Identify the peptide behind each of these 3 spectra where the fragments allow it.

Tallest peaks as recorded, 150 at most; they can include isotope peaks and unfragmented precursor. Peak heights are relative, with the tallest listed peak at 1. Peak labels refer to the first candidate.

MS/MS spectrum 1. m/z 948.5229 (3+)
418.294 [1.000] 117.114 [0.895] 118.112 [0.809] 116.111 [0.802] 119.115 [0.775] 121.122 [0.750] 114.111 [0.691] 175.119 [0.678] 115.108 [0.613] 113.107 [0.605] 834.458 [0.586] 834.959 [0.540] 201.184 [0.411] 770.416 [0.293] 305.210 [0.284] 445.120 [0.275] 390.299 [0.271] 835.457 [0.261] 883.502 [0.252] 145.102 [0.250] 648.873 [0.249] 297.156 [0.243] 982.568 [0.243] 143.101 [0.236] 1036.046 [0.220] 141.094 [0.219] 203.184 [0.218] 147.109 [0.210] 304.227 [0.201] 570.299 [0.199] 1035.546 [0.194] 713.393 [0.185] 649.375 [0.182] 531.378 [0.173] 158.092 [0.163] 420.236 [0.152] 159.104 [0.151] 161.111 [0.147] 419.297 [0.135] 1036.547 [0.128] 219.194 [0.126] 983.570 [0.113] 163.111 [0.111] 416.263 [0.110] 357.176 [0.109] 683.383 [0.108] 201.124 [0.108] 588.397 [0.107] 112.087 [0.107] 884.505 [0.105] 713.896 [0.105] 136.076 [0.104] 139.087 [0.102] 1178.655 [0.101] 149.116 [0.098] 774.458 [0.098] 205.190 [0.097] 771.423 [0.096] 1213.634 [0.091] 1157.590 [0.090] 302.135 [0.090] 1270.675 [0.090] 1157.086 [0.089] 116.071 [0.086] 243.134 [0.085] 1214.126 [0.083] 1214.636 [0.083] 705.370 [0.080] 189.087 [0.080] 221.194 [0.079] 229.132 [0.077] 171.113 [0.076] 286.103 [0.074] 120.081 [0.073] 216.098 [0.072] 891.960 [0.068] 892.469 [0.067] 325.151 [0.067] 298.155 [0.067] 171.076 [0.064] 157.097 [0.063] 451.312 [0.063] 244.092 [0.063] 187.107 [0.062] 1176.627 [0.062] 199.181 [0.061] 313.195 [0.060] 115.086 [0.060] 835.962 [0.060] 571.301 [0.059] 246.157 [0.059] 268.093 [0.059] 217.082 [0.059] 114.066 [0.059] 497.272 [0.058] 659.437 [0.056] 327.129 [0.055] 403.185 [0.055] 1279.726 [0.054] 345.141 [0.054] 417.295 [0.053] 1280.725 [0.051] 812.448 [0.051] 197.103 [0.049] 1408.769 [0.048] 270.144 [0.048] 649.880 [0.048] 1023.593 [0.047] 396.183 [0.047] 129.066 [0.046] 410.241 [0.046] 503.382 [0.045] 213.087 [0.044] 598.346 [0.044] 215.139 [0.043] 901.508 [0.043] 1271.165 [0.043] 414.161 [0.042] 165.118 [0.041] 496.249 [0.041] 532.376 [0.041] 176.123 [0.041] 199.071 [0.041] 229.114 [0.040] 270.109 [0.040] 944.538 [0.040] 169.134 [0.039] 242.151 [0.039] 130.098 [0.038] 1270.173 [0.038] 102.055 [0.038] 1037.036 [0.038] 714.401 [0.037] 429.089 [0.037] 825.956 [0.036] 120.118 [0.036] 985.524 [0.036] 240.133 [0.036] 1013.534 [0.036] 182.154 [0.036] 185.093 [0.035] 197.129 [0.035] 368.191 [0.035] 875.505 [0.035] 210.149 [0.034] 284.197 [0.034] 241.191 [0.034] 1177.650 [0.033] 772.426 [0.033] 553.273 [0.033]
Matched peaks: 102.055: E immonium; 112.087: R-NH3 immonium; 113.107: tag reporter; 114.111: tag reporter; 115.108: tag reporter; 116.111: tag reporter; 117.114: tag reporter; 118.112: tag reporter; 119.115: tag reporter; 120.118: tag reporter; 121.122: tag reporter; 129.066: internal GA; 158.092: y1-NH3; 171.076: internal TS-H2O; 171.113: internal LG; 175.119: y1; 176.123: y1 13C; 187.107: internal SV; 189.087: internal TS; 199.071: internal DT-H2O; 201.124: internal LS; 215.139: internal LE-CO; 217.082: internal DT; 229.114: internal DL; 229.132: y2-NH3; 242.151: internal LGA; 243.134: internal LE; 244.092: internal GAD; 246.157: y2; 302.135: internal SVD; 305.210: tag ion; 313.195: internal GRV; 325.151: internal IGD[-18.0106]G; 345.141: internal GADT; 357.176: internal LGAD; 390.299: a1; 403.185: internal DTSV; 416.263: y4; 418.294: b1; 419.297: b1 13C; 496.249: y5-NH3; 503.382: a2; 531.378: b2; 532.376: b2 13C; 553.273: y6-NH3; 570.299: y6; 571.301: y6 13C; 588.397: b3; 598.346: y12++; 648.873: y13++; 649.375: y13++ 13C; 649.880: y13++ 13C2; 659.437: b4; 683.383: y7; 713.393: y14++; 713.896: y14++ 13C; 714.401: y14++ 13C2; 770.416: y8; 771.423: y8 13C; 772.426: y8 13C2; 774.458: b5; 825.956: y16-NH3++; 834.458: y16++; 834.959: y16++ 13C; 835.457: y16++ 13C2; 835.962: y16++ 13C3; 875.505: b6; 883.502: y9; 884.505: y9 13C; 891.960: y17++; 892.469: y17++ 13C; 944.538: b7-H2O; 982.568: y10; 983.570: y10 13C; 1035.546: y20++; 1036.046: y20++ 13C; 1036.547: y20++ 13C2; 1037.036: y20++ 13C3; 1157.086: y23++; 1157.590: y23++ 13C; 1176.627: b9; 1178.655: y12-NH3; 1213.634: y24++; 1214.126: y24++ 13C; 1214.636: y24++ 13C2; 1279.726: y13-NH3; 1280.725: y13-NH3 13C; 1408.769: y14-NH3
Best hit: [+304.2054]-ILGADTSVDLEETGRVLSIGD[-18.0106]GIAR
How sure: good, 90%
Elemental formula: C115[13C]7H207N34[15N]O42
Precursor error: +4.4 ppm
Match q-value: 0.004

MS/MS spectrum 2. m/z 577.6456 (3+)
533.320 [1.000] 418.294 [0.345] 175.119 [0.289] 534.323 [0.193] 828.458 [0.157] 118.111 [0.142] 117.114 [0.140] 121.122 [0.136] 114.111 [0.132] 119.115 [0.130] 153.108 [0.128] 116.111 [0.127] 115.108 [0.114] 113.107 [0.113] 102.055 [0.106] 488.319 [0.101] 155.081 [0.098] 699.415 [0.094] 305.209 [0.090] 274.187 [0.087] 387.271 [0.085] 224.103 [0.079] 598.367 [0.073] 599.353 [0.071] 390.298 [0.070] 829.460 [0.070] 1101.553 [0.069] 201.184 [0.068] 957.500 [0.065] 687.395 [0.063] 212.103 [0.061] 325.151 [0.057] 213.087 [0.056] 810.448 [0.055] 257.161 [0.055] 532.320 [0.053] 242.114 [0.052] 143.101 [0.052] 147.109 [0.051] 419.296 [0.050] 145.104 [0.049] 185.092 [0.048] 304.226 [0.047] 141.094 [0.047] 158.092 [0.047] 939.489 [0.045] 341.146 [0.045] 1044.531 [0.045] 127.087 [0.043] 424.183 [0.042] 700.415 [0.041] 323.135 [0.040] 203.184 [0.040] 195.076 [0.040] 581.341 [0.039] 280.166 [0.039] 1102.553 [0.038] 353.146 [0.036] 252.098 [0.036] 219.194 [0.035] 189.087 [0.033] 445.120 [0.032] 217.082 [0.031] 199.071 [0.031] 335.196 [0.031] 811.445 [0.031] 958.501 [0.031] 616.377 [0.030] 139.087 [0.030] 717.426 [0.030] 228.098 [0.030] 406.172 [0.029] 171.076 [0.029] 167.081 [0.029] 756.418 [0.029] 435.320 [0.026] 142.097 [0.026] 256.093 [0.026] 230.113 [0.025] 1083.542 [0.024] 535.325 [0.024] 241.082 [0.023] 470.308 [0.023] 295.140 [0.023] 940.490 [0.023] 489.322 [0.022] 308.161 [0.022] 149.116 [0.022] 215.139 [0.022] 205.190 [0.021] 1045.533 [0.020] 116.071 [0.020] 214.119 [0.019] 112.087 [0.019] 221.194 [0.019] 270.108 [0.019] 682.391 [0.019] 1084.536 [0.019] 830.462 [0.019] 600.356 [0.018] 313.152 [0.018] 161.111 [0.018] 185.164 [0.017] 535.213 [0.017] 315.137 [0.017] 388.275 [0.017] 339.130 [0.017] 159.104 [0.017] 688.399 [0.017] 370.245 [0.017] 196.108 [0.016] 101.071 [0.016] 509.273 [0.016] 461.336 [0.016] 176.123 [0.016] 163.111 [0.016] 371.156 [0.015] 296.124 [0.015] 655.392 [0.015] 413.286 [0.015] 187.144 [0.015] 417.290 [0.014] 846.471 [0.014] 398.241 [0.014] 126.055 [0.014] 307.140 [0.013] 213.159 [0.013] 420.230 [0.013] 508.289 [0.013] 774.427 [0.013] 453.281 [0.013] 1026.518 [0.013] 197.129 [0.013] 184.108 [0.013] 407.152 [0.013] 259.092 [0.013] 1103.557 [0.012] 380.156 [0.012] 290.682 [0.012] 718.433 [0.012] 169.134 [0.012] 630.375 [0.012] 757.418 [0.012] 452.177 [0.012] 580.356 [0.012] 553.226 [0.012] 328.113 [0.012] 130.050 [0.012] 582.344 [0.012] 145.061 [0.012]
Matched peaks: 101.071: Q immonium; 102.055: E immonium; 112.087: R-NH3 immonium; 113.107: tag reporter; 114.111: tag reporter; 115.108: tag reporter; 116.111: tag reporter; 117.114: tag reporter; 118.111: tag reporter; 119.115: tag reporter; 121.122: tag reporter; 127.087: internal PG-CO; 145.061: internal GS; 155.081: internal PG; 158.092: y1-NH3; 175.119: y1; 176.123: y1 13C; 184.108: internal T[-18.0106]Q-CO; 185.092: internal DP-CO; 185.164: internal LV-CO; 187.144: internal TL-CO; 189.087: internal SE-CO; 197.129: internal TL-H2O; 199.071: internal SE-H2O; 212.103: internal T[-18.0106]Q; 213.087: internal DP; 213.159: internal LV; 215.139: internal TL; 217.082: internal SE; 224.103: internal PGS-H2O; 230.113: internal QT; 241.082: internal EE-H2O; 242.114: internal PGS; 257.161: y2-NH3; 259.092: internal EE; 270.108: internal DPG; 274.187: y2; 295.140: internal T[-18.0106]QT-H2O; 305.209: tag ion; 313.152: internal T[-18.0106]QT; 323.135: internal ET[-18.0106]Q-H2O; 341.146: internal ET[-18.0106]Q; 370.245: y3-NH3; 371.156: internal PGSE; 387.271: y3; 388.275: y3 13C; 390.298: a1; 418.294: b1; 419.296: b1 13C; 470.308: y4-H2O; 488.319: y4; 489.322: y4 13C; 533.320: b2; 534.323: b2 13C; 535.325: b2 13C2; 598.367: y5-H2O; 599.353: y5-NH3; 600.356: y5-NH3 13C; 616.377: y5; 630.375: b3; 682.391: y6-NH3; 687.395: b4; 688.399: b4 13C; 699.415: y6; 700.415: y6 13C; 756.418: b5-H2O; 757.418: b5-H2O 13C; 774.427: b5; 810.448: y7-H2O; 811.445: y7-H2O 13C; 828.458: y7; 829.460: y7 13C; 830.462: y7 13C2; 939.489: y8-H2O; 940.490: y8-H2O 13C; 957.500: y8; 958.501: y8 13C; 1026.518: y9-H2O; 1044.531: y9; 1045.533: y9 13C; 1083.542: y10-H2O; 1084.536: y10-H2O 13C; 1101.553: y10; 1102.553: y10 13C; 1103.557: y10 13C2
Best hit: [+304.2054]-LDPGSEET[-18.0106]QTLVR
How sure: fair, 75%
Competing matches: [+304.2054]-LDPGSEE[-18.0106]TQTLVR, speculative, 5%

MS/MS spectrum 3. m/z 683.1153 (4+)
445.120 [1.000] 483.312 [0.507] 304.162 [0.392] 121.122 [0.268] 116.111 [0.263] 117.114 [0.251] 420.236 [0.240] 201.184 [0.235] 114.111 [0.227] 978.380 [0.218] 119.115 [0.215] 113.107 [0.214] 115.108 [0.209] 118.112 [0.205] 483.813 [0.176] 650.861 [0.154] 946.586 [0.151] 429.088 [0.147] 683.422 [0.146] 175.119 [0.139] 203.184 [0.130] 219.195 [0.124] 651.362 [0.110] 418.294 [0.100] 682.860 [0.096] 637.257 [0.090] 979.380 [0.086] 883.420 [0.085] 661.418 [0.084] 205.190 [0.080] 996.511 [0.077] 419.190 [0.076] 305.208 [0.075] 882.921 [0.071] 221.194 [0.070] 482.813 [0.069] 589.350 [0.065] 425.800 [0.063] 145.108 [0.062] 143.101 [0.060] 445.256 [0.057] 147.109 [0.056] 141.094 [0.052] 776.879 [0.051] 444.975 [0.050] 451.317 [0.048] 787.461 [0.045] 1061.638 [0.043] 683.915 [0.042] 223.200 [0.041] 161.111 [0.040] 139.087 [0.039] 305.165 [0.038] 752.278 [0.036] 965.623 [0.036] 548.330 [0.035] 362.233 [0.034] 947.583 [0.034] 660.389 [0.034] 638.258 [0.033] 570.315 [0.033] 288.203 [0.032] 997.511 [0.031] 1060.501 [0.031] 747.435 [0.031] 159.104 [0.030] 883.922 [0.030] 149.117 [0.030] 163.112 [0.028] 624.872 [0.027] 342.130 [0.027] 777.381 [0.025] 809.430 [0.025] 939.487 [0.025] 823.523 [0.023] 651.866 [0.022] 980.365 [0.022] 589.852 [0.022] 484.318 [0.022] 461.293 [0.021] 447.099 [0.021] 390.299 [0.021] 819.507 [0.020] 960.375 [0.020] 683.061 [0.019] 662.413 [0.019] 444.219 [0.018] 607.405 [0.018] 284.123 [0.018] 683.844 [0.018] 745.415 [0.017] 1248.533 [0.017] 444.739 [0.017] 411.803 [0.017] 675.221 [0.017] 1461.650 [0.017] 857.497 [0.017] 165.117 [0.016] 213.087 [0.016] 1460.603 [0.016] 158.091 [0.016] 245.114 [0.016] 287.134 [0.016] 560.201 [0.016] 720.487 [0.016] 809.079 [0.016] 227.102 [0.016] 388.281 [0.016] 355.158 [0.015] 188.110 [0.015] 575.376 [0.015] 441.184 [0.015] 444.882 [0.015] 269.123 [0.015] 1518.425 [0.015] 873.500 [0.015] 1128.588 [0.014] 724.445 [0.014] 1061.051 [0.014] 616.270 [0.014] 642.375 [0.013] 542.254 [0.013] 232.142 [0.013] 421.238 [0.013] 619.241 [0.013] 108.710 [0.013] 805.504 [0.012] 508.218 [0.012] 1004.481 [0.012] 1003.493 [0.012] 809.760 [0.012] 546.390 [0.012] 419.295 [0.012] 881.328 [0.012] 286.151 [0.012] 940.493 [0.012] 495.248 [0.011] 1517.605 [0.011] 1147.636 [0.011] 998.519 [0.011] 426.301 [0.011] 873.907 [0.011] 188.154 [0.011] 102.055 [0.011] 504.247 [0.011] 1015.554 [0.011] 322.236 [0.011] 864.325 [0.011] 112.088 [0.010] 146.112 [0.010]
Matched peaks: 102.055: E immonium; 112.088: R-NH3 immonium; 113.107: tag reporter; 114.111: tag reporter; 115.108: tag reporter; 116.111: tag reporter; 117.114: tag reporter; 118.112: tag reporter; 119.115: tag reporter; 121.122: tag reporter; 158.091: y1-NH3; 175.119: y1; 284.123: internal PDA; 286.151: y2-H2O; 287.134: y2-NH3; 304.162: y2; 305.165: y2 13C; 305.208: tag ion; 342.130: internal PED; 355.158: internal PDAA; 390.299: a1; 418.294: b1; 419.190: y3; 419.295: b1 13C; 425.800: b2++; 426.301: b2++ 13C; 483.312: b3++; 483.813: b3++ 13C; 484.318: b3++ 13C2; 560.201: internal PEDW[+31.9898]; 575.376: internal AAK[+304.2054]; 589.350: b5++; 589.852: b5++ 13C; 619.241: y4-H2O; 624.872: b6++; 637.257: y4; 638.258: y4 13C; 660.389: b7++; 675.221: internal PEDW[+31.9898]D; 752.278: y5; 776.879: y10++; 777.381: y10++ 13C; 787.461: internal PDAAK[+304.2054]; 809.430: b13+++; 809.760: b13+++ 13C; 873.907: y12-H2O++; 881.328: y6; 882.921: y12++; 883.420: y12++ 13C; 883.922: y12++ 13C2; 960.375: y7-H2O; 965.623: b3; 978.380: y7; 979.380: y7 13C; 1147.636: b12-NH3++
Best hit: [+304.2054]-IK[+304.2054]DPDAAK[+304.2054]PEDW[+31.9898]DER
How sure: good, 90%
Elemental formula: C98[13C]21H189N30[15N]3O39
Precursor error: -4.2 ppm
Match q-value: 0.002

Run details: The biological source of the sample is Rattus rattus. enzyme=trypsin. The spectra come from LTQ Orbitrap Velos, and fragmentation was by HCD.